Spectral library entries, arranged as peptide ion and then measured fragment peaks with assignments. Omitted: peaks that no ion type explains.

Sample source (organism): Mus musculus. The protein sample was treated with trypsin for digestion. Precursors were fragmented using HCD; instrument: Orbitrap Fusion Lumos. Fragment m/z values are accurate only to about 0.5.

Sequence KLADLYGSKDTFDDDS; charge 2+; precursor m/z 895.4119
136.17 494 immonium Y
225.20 331 b2-NH3
242.15 470 b2
313.25 334 b3
410.29 310 b4-H2O
428.32 999 b4
429.38 301 b4 isotope
513.40 357 a5
541.49 564 b5
581.27 572 y5-NH3
598.22 325 y5
670.41 267 b12^2+
676.50 289 a6
704.49 722 b6
705.47 312 b6 isotope
727.95 634 b13^2+
785.63 706 b14^2+
843.10 810 b15^2+
886.56 885 parent-H2O^2+
942.39 333 y8
976.63 374 b9
1029.53 448 y9
1086.50 715 y10
1087.56 415 y10 isotope
1091.60 364 b10
1192.66 310 b11
1249.52 692 y11
1250.53 292 y11 isotope
1362.63 326 y12
1548.66 474 y14
Estimated confidence: very strong

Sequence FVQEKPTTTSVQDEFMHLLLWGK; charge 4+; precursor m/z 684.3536
120.18 558 immonium F
129.10 600 y1-H2O
147.10 235 y1
159.10 270 immonium W
187.16 187 y2-NH3
204.23 405 y2
219.15 999 a2
247.20 295 b2
390.27 251 y3
503.27 174 y4
504.39 199 b4
616.33 166 y5
729.63 235 y6 or b6
750.15 215 y12-H2O^2+
758.98 202 y12^2+
866.42 264 y7
902.71 119 y15^2+
953.05 114 y16^2+
997.60 121 y8
1043.27 100 y18-H2O^2+
1052.05 149 y18^2+
1144.68 89 y9
1173.57 61 b20^2+
1388.79 89 y11
Estimated confidence: very strong

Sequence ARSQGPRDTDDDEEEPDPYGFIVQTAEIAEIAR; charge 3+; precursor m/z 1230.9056
175.11 47 y1
211.06 37 b2-NH3
359.28 35 y3
485.32 35 b9^2+
542.80 107 b10^2+
600.42 92 b11^2+ or b16^3+
657.96 167 b12^2+
672.34 37 y6
872.63 54 y8
957.58 999 b17^2+
1314.46 37 b12
1777.96 108 y16
1779.00 115 y16 isotope
Estimated confidence: very strong